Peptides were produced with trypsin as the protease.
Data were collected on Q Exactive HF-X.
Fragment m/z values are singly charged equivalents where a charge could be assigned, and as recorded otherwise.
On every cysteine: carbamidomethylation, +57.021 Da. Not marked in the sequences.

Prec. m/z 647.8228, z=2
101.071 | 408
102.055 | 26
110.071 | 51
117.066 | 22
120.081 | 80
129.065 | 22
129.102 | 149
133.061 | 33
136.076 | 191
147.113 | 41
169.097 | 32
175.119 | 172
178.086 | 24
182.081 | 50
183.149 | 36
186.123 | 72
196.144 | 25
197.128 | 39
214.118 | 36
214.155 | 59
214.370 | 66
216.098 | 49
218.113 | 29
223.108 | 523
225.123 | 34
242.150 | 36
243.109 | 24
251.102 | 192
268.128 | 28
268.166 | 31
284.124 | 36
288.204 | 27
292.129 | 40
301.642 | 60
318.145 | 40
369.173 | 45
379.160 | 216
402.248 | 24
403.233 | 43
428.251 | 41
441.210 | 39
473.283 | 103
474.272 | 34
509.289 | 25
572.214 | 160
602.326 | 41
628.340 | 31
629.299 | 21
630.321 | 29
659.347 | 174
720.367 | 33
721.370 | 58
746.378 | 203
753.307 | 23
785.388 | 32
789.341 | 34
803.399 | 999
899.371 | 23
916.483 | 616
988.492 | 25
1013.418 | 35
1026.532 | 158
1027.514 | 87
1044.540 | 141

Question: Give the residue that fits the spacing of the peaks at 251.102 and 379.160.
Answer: The spacing comes out at 128.058. That corresponds to glutamine (Q), residue mass 128.059.

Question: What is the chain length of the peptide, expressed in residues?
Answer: Residue count: 12.

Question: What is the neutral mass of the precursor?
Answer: Computed: 1293.631 Da. Method: (m/z − 1.00728) × 2.

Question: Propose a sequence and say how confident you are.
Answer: SYQLGSGEANIR [99%]

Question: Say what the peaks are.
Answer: imm(Q) = 101.071, imm(E) = 102.055, imm(Y) = 136.076, y1 = 175.119, QL-CO internal = 214.155, a2 = 223.108, QL internal = 242.150, b2 = 251.102, y2 = 288.204, YQ internal = 292.129, b3 = 379.160, y3 = 402.248, y4 = 473.283, y5 = 602.326, y6 = 659.347, y7 = 746.378, y8-H2O = 785.388, y8 = 803.399, y9 = 916.483, y10-H2O = 1026.532, y10-NH3 = 1027.514, y10 = 1044.540